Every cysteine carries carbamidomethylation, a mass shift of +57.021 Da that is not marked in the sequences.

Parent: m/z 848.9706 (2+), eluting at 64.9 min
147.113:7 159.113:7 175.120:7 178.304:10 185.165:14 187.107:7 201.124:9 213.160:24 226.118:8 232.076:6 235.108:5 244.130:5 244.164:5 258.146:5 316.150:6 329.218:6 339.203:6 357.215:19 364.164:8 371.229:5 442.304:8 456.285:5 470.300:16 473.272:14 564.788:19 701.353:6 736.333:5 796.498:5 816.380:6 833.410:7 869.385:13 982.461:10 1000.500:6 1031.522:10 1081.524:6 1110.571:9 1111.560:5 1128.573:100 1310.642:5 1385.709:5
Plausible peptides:
1. VLVSGLPPTGSWQDLK | 90%
Modified residues: none
Formula: C78H125N19O23
Calculated mass: 1695.9196 Da
Mass error: +4.2 ppm
Share of listed intensity explained: 61%
Backbone bonds with an ion: 7 of 15
Order not shown by the fragments: V1-L2, S4-G5, P8-T9, G10-L15
Peak annotations: y10 = 1128.573; b2 = 213.160; y10^2+ = 564.788; y3-H2O = 357.215; a2 = 185.165; y9 = 1031.522; y10-H2O = 1110.571; int(VSG-H2O) = 226.118; y1 = 147.113; int(VS-CO) = 159.113; int(VS) = 187.107; y7 = 833.410; y7-NH3 = 816.380; int(SGL) = 258.146; b5 = 456.285; y10-NH3 = 1111.560; y13 = 1385.709; int(VSG) = 244.130

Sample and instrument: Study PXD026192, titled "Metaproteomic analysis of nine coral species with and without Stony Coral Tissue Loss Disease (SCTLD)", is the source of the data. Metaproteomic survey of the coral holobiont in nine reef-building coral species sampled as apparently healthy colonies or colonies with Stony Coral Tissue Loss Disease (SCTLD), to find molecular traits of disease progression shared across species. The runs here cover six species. The sample: organism: Diploria labyrinthiformis; material: coral nubbin (tissue with skeleton). Proteins were digested with trypsin. What were the spectra measured on? Orbitrap Fusion Lumos.